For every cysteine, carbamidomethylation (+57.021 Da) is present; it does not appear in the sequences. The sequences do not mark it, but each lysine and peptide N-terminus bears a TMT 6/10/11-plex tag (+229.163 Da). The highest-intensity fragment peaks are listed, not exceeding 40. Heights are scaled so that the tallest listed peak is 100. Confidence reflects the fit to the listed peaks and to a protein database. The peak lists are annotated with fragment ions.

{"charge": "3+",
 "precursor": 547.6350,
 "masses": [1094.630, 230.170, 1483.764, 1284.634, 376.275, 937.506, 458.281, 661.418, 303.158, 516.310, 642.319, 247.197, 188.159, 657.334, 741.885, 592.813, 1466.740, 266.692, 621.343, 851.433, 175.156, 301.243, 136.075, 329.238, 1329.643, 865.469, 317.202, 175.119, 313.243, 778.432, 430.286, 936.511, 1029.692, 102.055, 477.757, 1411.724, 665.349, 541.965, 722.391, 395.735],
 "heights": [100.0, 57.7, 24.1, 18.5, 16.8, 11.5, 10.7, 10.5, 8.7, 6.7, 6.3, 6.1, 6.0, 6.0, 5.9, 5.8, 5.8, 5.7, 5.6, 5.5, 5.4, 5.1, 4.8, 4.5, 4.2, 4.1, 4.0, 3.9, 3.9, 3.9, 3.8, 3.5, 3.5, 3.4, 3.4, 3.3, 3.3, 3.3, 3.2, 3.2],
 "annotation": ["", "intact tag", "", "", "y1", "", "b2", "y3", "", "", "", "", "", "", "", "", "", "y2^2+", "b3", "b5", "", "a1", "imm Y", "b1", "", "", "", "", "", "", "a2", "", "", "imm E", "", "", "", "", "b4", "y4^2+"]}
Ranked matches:
1. VEYTEEERK - 99%
PTMs: only the fixed ones | Molecular formula: C66[13C]8H119N15[15N]2O24 | Monoisotopic mass: 1639.8823 Da | Explained intensity: 35% | Bond coverage: 8 of 8 | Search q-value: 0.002 | Taxon: Mus musculus | Order not shown by the fragments: none

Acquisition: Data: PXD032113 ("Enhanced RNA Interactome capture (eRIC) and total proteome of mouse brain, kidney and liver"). Sample species: Mus musculus. Conditions of this sample: strain: C57BL/6J; genotype: wild type. The peptides come from proteins digested with trypsin. MS used: Orbitrap Fusion Lumos.